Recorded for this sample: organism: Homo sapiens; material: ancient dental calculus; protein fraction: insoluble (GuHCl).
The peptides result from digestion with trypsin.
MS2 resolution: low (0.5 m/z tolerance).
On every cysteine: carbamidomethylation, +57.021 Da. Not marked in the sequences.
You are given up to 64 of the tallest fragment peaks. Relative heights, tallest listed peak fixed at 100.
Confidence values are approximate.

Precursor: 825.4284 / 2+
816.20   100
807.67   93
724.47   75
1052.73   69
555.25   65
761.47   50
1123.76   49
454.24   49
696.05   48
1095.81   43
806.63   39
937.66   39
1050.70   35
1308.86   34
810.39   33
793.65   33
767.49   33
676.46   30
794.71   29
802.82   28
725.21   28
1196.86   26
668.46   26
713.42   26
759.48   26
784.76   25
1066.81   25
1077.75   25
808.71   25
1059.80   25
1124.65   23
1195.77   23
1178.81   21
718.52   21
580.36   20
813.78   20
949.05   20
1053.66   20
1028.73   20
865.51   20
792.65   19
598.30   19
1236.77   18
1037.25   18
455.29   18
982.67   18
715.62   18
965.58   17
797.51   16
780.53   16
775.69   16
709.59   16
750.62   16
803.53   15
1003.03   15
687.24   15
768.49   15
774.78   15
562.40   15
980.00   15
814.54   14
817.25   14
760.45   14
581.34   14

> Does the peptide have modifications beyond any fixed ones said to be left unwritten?
Negative.

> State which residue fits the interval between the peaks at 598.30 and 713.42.
The gap comes to 115.12. The residue that fits is aspartate (D), residue mass 115.03.

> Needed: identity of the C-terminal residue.
Asparagine (N)

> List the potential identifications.
TTGPGLADGIVITPSHN
Conf.: high
Close rivals: -

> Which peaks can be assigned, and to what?
816.20  parent-H2O^2
724.47  y15^2
1052.73  y10
555.25  y5
1123.76  y11
454.24  y4
696.05  y14^2
1095.81  b12
937.66  y9
767.49  y7
1196.86  b13
668.46  y6
713.42  b8
1077.75  b12-H2O
1124.65  y11 13C
1178.81  b13-H2O
580.36  b7-H2O
1053.66  y10 13C
865.51  b10-H2O
598.30  b7
1236.77  y12
455.29  y4 13C
982.67  b11
768.49  y7 13C
562.40  y11^2

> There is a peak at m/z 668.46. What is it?
m/z 668.46 is labelled y6, which refers to the last 6 residues (ITPSHN), charge 1+.

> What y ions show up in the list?
y4, y5, y6, y7, y9, y10, y11, y12, y14 and y15.